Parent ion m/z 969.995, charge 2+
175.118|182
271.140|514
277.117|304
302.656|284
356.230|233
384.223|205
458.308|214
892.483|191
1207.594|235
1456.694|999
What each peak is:
y1	175.118
b4	271.140
a5	356.230
b5	384.223
y4	458.308
y14	1456.694
Putative peptide: GGGVLVPDGDEDALADALVR (90%)
Monoisotopic mass: 1937.9694 Da
Share of listed intensity explained: 70%
Bond coverage: 5 of 19
Measured neutral mass: 1937.975 Da

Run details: The sample derives from Microbacterium sp. LEw-1055. Sample details: strain: Viu22. The digestion used trypsin. Measured on Q Exactive HF.